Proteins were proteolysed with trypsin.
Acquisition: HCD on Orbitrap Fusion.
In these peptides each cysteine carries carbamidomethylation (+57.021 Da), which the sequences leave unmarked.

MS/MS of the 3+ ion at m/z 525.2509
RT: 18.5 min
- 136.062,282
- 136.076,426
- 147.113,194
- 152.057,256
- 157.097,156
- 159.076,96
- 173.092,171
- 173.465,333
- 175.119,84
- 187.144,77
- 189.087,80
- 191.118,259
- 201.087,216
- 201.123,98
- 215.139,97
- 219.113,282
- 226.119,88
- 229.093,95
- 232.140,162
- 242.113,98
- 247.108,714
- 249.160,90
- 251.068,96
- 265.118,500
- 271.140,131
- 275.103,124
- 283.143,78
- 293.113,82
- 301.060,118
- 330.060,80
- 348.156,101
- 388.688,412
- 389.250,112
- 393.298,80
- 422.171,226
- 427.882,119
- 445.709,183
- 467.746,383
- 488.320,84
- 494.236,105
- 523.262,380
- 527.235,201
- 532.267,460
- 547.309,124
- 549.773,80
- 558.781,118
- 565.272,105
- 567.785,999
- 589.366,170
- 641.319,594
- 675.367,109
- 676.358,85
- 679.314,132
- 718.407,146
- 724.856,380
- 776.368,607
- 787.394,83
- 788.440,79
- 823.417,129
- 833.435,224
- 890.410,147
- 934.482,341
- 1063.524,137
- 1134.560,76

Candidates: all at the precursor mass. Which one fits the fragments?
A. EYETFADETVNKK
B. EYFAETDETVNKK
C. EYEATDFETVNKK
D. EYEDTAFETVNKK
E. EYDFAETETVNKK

B; EYFAETDETVNKK.

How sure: very strong, 99%
What each peak is: Imm-Y = 136.08 | y1 = 147.11 | int AE-CO = 173.09 | int FA-CO = 191.12 | int AE = 201.09 | int TV = 201.12 | int FA = 219.11 | a2 = 265.12 | b2-H2O = 275.10 | b2 = 293.11 | int FAE = 348.16 | y3 = 389.25 | b3-H2O = 422.17 | y11^3 = 427.88 | y8^2 = 467.75 | y4 = 488.32 | y9-H2O^2 = 523.26 | y9^2 = 532.27 | y10-H2O^2 = 558.78 | y10^2 = 567.79 | y5 = 589.37 | y11^2 = 641.32 | y6 = 718.41 | y7 = 833.44 | y8 = 934.48 | y9 = 1063.52 | y10 = 1134.56
Probable co-eluting peptide: GVNPNAFDGR, 2+, precursor 523.75. Ions: b2 = 157.10 | y1 = 175.12 | y2 = 232.14 | b3 = 271.14 | y4 = 494.24 | y5 = 565.27 | y6 = 679.31 | y7 = 776.37 | y8 = 890.41